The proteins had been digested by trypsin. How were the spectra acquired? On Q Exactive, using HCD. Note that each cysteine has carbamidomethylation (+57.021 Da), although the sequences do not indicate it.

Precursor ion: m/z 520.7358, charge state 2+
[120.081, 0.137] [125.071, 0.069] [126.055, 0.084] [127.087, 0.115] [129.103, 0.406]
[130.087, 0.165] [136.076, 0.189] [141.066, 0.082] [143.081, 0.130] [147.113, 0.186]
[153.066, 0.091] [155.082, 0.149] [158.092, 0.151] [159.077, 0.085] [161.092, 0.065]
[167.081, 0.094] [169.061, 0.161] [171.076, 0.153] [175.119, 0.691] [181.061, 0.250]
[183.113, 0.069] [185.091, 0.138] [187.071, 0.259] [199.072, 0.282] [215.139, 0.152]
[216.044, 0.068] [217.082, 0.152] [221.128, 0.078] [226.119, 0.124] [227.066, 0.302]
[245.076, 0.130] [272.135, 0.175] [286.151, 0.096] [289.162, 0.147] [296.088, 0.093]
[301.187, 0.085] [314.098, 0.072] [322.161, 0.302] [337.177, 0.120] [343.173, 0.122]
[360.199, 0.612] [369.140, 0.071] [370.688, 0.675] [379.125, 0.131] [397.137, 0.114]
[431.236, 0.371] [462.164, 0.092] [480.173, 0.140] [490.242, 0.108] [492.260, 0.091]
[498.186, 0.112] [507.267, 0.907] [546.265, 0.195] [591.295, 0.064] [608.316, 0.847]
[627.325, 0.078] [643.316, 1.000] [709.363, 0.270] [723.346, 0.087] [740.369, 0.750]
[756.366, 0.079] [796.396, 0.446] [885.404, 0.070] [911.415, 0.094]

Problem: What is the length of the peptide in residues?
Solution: 9 residues in total.

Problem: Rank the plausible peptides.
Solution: EDSTTFANR
Reliability: 99%

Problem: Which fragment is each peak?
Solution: imm F 120.081, y1-NH3 158.092, y1 175.119, a2 217.082, b2-H2O 227.066, b2 245.076, y2-NH3 272.135, y2 289.162, b3-H2O 314.098, y3-NH3 343.173, y3 360.199, y4-NH3 490.242, y4 507.267, y5-NH3 591.295, y5 608.316, y6 709.363, y7 796.396, y8 911.415

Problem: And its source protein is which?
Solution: LIM domain only 7 (Lmo7, A0AAQ4VMW3), residues 791 to 799.

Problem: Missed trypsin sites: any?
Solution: None present.

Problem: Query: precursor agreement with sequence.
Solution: Theoretical m/z = 520.7358, thus error = 0.0 ppm.